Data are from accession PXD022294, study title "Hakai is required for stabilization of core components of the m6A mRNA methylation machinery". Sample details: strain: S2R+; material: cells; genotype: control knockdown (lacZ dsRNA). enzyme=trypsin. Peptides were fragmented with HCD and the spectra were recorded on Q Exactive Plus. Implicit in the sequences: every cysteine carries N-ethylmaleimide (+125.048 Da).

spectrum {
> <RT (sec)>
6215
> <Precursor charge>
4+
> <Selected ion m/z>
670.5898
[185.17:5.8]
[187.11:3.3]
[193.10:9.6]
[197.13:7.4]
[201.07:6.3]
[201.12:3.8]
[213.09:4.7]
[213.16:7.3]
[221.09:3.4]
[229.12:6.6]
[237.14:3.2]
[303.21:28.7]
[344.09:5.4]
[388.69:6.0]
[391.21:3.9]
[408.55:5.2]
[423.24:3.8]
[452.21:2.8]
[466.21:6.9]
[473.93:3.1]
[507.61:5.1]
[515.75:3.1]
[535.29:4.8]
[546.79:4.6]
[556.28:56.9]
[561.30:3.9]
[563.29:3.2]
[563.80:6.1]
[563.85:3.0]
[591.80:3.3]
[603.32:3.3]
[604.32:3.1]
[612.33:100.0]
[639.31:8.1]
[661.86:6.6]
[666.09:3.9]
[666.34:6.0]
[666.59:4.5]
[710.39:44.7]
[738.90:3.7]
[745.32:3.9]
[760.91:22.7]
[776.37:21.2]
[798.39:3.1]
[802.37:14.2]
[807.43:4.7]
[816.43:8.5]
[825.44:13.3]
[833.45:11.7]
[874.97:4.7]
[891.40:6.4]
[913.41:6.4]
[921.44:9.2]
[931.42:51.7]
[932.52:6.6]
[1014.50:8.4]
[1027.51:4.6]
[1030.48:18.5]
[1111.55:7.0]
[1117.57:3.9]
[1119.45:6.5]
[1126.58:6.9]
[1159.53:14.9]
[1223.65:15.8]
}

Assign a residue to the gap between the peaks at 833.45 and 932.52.
Peak-to-peak difference 99.07; matches valine (V), residue mass 99.07.

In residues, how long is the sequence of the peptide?
Peptide length = 24 residues.

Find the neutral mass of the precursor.
Taking the proton mass 1.00728 off the m/z and then multiplying by 4 gives 2678.330 Da.

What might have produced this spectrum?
{"SVVHSEYEVETPVPGHVTNSLDKR": "firm"}

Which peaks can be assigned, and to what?
187.11 -> b2 | 197.13 -> PV internal | 201.12 -> VT internal | 229.12 -> EV internal | 237.14 -> VH internal | 303.21 -> y2 | 391.21 -> VPGH internal | 408.55 -> y11³⁺ | 423.24 -> b4 | 466.21 -> b8²⁺ | 473.93 -> y13³⁺ | 507.61 -> y14³⁺ | 515.75 -> b9²⁺ | 535.29 -> y9²⁺ | 603.32 -> y11-H2O²⁺ | 612.33 -> y11²⁺ | 639.31 -> b6 | 661.86 -> y12²⁺ | 666.09 -> p-H2O⁴⁺ | 666.34 -> p-NH3⁴⁺ | 666.59 -> p-NH3⁴⁺ M+1 | 710.39 -> y13²⁺ | 760.91 -> y14²⁺ | 802.37 -> b7 | 825.44 -> y15²⁺ | 833.45 -> y7 | 874.97 -> y16²⁺ | 913.41 -> b8-H2O | 931.42 -> b8 | 932.52 -> y8 | 1030.48 -> b9 | 1159.53 -> b10 | 1223.65 -> y11

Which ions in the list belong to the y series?
y2, y7, y8, y9, y11, y12, y13, y14, y15 and y16.

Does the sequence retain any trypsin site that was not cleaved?
1 (after K23).

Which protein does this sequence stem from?
Frazzled (fra, Q94538), residues 1315 to 1338 (not unique: other genes encoding it, 1).

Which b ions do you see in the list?
b2, b4, b6, b7, b8, b9 and b10.